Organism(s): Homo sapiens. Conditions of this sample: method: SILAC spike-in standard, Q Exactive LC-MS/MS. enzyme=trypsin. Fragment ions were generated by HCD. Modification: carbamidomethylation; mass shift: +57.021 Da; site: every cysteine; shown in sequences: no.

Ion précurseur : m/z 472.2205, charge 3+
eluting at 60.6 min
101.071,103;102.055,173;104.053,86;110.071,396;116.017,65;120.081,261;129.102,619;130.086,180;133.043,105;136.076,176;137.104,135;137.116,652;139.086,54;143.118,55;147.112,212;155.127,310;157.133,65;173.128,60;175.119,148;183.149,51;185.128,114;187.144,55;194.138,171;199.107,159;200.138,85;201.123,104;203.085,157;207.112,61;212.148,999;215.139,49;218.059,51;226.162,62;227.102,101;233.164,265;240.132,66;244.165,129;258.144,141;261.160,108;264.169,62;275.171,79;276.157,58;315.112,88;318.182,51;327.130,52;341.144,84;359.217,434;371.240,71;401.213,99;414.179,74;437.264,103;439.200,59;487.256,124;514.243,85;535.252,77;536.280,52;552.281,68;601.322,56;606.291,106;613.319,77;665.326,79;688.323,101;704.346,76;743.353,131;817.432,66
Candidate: VPENTMHAMQ(+0.98)QK - possible; alternatively VPENTMHAMQQ(+0.98)K - unlikely
Taxon: Homo sapiens
Fragment annotation (best match):
101.071,103 (Q immonium);102.055,173 (E immonium);104.053,86 (M immonium);110.071,396 (H immonium);116.017,65 (?);120.081,261 (?);129.102,619 (y1-H2O);130.086,180 (y1-NH3);133.043,105 (?);136.076,176 (?);137.104,135 (?);137.116,652 (?);139.086,54 (?);143.118,55 (?);147.112,212 (y1);155.127,310 (?);157.133,65 (?);173.128,60 (?);175.119,148 (?);183.149,51 (?);185.128,114 (?);187.144,55 (?);194.138,171 (?);199.107,159 (?);200.138,85 (?);201.123,104 (?);203.085,157 (?);207.112,61 (?);212.148,999 (?);215.139,49 (?);218.059,51 (?);226.162,62 (?);227.102,101 (?);233.164,265 (?);240.132,66 (?);244.165,129 (?);258.144,141 (y2-NH3);261.160,108 (?);264.169,62 (?);275.171,79 (y2);276.157,58 (?);315.112,88 (?);318.182,51 (?);327.130,52 (?);341.144,84 (?);359.217,434 (?);371.240,71 (?);401.213,99 (?);414.179,74 (?);437.264,103 (?);439.200,59 (y11+++);487.256,124 (?);514.243,85 (?);535.252,77 (y4);536.280,52 (?);552.281,68 (?);601.322,56 (?);606.291,106 (y5);613.319,77 (?);665.326,79 (?);688.323,101 (?);704.346,76 (?);743.353,131 (y6);817.432,66 (?)